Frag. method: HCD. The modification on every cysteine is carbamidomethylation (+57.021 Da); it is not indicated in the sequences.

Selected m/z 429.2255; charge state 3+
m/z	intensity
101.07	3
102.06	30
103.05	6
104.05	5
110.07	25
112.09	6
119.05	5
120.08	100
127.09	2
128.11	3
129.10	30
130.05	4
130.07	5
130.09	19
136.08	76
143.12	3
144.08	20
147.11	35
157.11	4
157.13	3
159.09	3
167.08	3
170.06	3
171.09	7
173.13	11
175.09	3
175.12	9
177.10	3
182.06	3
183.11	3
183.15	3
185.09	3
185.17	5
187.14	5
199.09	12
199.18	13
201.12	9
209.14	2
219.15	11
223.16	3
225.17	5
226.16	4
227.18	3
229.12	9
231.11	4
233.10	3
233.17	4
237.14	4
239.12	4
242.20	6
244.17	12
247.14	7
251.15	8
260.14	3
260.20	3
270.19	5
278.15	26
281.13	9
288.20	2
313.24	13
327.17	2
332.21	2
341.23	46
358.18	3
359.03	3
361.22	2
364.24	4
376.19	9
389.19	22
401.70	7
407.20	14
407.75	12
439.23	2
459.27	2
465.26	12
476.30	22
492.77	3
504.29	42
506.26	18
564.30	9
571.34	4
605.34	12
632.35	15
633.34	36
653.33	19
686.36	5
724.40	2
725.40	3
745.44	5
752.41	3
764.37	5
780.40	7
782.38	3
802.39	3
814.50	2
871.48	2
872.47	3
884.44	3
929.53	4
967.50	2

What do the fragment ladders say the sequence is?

Precursor record: m/z 429.2255 | charge 3+ | neutral mass 1284.655 Da.

y ions, from the C-terminus, starting at water plus a proton (19.018):
y1 147.11: +128.09 = K
y2 278.15: +131.04 = M
y3 407.20: +129.05 = E
y4 506.26: +99.06 = V
y5 653.33: +147.07 = F
y6 782.38: +129.05 = E
Gap between the last y ion and the whole peptide (MH+): 503.28 = an unresolved gap

b ladder (N-terminus first), start = proton (1.007):
b2 270.19: +269.18 = a gap, perhaps L/I + R
b3 341.23: +71.04 = A
b4 504.29: +163.06 = Y
b5 633.34: +129.05 = E
b6 780.40: +147.06 = F

So far the sequence reads [269.18 Da]AYEFVEMK, with masses in place of the unread parts.

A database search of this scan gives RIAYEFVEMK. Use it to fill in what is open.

Gap 269.18 -> RI (269.185)
The whole peptide comes to 1284.654 Da, against 1284.655 measured.

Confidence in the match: 0.99
Ions assigned: Imm-E at 102.06, Imm-M at 104.05, Imm-R-NH3 at 112.09, Imm-F at 120.08, b2-NH3 2+ at 127.09, y1-H2O at 129.10, y1-NH3 at 130.09, Imm-Y at 136.08, y1 at 147.11, int. VE-CO at 201.12, int. FV-CO at 219.15, int. VE at 229.12, a2 at 242.20, int. FV at 247.14, y2-H2O at 260.14, b2 at 270.19, y2 at 278.15, a3 at 313.24, y5 2+ at 327.17, b3 at 341.23, int. EFV-H2O at 358.18, int. EFV at 376.19, y3-H2O at 389.19, y3 at 407.20, a4 at 476.30, b4 at 504.29, y4 at 506.26, a5 at 605.34, b5 at 633.34, y5 at 653.33, a6 at 752.41, y6-H2O at 764.37, b6 at 780.40, y6 at 782.38